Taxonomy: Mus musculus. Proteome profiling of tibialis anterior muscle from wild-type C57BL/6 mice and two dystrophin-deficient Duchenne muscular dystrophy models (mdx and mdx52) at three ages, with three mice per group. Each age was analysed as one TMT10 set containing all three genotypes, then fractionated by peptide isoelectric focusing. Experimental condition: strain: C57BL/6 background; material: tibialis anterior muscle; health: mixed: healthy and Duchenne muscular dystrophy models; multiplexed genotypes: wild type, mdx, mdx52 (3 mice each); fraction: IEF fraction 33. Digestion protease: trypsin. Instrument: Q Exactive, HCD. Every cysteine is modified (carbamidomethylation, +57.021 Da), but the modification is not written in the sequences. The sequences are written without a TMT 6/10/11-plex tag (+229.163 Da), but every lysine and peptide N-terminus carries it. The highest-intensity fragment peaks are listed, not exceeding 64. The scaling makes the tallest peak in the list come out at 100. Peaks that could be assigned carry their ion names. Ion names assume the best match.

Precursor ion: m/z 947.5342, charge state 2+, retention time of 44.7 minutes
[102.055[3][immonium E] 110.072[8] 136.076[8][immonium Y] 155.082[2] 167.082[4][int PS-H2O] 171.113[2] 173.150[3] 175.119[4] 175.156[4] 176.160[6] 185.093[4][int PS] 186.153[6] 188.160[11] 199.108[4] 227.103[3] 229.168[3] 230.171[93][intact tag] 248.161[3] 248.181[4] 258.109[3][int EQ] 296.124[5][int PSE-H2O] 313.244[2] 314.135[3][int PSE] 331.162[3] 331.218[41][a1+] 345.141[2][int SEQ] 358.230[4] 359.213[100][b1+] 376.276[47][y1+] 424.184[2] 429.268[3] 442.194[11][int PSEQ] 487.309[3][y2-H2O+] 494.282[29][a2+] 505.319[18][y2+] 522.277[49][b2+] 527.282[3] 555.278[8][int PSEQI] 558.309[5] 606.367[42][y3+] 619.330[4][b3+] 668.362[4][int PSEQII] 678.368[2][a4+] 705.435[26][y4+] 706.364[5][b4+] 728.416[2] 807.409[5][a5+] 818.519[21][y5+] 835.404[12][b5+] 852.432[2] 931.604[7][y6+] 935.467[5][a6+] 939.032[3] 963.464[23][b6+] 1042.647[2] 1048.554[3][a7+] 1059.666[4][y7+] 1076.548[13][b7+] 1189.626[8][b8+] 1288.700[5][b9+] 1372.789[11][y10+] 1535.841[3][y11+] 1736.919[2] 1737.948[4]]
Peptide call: EYPSEQIIVTEK (confidence 99%)
Modifications: only the fixed ones
Elemental formula: C80[13C]8H142N16[15N]2O27
Share of listed intensity explained: 86%
Backbone bonds with an ion: 11 of 11
From protein: DET1- and DDB1-associated protein 1 (Dda1, Q9D9Z5)
Residues: 40-51
Organism: Mus musculus
Measured neutral mass: 1893.054 Da